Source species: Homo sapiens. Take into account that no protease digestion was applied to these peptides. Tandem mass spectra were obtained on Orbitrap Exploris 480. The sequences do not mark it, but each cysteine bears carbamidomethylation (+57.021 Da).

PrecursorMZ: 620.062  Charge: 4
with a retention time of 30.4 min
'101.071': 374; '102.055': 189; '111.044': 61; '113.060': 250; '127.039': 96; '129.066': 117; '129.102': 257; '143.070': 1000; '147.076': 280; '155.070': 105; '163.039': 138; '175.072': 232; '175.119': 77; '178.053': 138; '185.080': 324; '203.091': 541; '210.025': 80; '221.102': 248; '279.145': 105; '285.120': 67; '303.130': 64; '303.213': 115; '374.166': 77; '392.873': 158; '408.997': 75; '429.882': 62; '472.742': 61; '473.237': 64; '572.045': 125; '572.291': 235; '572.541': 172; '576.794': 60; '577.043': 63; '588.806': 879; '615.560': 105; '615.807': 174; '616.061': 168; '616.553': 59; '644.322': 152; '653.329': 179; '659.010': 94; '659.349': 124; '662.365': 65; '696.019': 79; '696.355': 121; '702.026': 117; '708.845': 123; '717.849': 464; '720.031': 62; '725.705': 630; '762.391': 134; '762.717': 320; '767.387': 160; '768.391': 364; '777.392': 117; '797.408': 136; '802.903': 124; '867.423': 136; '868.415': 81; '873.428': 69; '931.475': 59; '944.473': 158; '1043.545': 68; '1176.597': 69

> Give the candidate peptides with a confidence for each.
SSQAELKEAVEEPSSKDVMEKR (99%)

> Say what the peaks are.
- 175.12: y1
- 303.21: y2
- 662.37: y5
- 777.39: y6
- 1176.60: y10
- 588.81: y10^2
- 392.87: y10^3
- 653.33: y11^2
- 717.85: y12^2
- 767.39: y13^2
- 802.90: y14^2
- 867.42: y15^2
- 931.48: y16^2
- 659.01: y17^3
- 702.03: y18^3
- 725.71: y19^3
- 768.39: y20^3
- 797.41: y21^3
- 175.07: b2
- 303.13: b3
- 374.17: b4
- 873.43: b8
- 944.47: b9
- 472.74: b9^2
- 1043.55: b10
- 644.32: y11-H2O^2
- 708.85: y12-H2O^2
- 285.12: b3-H2O
- 147.08: a2
- 615.56: precursor-H2O^4
- 615.81: precursor-NH3^4
- 101.07: imm(Q)
- 102.06: imm(E)
- 616.06: precursor-NH3^4 iso1
- 659.35: y17^3 iso1

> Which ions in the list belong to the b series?
b2, b3, b4, b8, b9 and b10.

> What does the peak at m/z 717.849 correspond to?
The peak at m/z 717.849 belongs to y12^2, i.e. the last 12 residues (EEPSSKDVMEKR), charge 2+.

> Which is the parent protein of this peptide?
Chromogranin-A (CHGA, P10645), residues 112 to 133.